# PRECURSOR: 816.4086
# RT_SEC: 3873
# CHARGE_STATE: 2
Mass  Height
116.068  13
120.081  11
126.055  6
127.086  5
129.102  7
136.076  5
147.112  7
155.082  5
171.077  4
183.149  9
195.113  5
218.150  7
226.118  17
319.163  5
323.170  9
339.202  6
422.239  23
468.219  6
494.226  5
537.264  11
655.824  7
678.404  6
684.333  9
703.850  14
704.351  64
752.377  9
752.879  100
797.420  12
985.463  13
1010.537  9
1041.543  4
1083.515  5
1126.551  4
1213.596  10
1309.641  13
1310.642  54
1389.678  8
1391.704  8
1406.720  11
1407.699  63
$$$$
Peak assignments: 147.112 y1+ +K | 218.150 y2+ +A | 422.239 y4+ +GF | 537.264 y5+ +N[Deamidated] | 684.333 y6+ +F | 797.420 y7+ +L | 1010.537 y9+ +NV | 1309.641 y12+ +PSD | 703.850 y13++ +P | 752.377 y14++ +P | 226.118 b3+ +AGP | 323.170 b4+ +P | 129.102 y1-H2O+ | 1389.678 y13-NH3+ | 494.226 PPPSD internal | 120.081 immonium F
Matches:
- AGPPPSDNVLFN[Deamidated]GFAK, 99%
Modified residues: deamidation on N12; Molecular formula: C75H110N18O23; Theoretical neutral mass: 1630.7991 Da; Error: +2.2 ppm; Matched intensity: 29%; Cleavages seen: 10 of 15

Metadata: Sample source (organism): Sordaria macrospora. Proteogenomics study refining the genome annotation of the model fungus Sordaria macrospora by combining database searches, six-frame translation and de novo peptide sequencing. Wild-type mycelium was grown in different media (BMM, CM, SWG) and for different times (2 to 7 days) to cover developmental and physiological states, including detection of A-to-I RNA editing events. Sample conditions: strain: R19027 (wild type); genotype: wild type; genome: PRJNA391581; material: mycelium; time: 7 days; medium: BMM liquid medium; method: trypsin digestion, pH 8. For digestion, trypsin was used.